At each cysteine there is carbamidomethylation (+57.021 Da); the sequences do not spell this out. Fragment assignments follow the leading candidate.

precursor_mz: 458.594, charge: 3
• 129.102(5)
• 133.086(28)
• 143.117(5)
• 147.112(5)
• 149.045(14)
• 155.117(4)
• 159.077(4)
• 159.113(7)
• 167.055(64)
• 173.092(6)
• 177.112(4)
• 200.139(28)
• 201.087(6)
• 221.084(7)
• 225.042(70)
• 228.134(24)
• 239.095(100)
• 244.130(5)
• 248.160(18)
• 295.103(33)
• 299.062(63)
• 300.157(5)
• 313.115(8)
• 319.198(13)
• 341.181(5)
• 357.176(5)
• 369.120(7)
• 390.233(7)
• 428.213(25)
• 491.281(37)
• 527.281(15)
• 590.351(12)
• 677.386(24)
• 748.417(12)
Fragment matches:
* 491.281 = y5
* 200.139 = a2
* 428.213 = b4
* 228.134 = b2
* 677.386 = y7
* 248.160 = y2
* 527.281 = b5
* 319.198 = y3
* 590.351 = y6
* 748.417 = y8
* 390.233 = y4
* 300.157 = internal EAV
* 357.176 = b3
* 129.102 = y1-H2O
* 244.130 = internal TAA
* 147.112 = y1
Shortlist:
* NLEAVVASVTAATK (0.99)
Mods: none
Molecular formula: C59H104N16O21
Monoisotopic mass: 1372.7562 Da
Matched intensity: 36%
Protein: PHB granule-associated protein, phasin2 (CCNA_02242, A0A0H3CBK2)

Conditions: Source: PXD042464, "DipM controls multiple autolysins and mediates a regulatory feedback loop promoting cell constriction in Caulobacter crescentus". Species sampled: Caulobacter vibrioides. Sample conditions: strain: NA1000 derivative; material: cells; extract: anti-FLAG co-immunoprecipitation after formaldehyde crosslinking. Proteolytic enzyme: trypsin. The measurements used Q Exactive Plus as the mass spectrometer and HCD for fragmentation.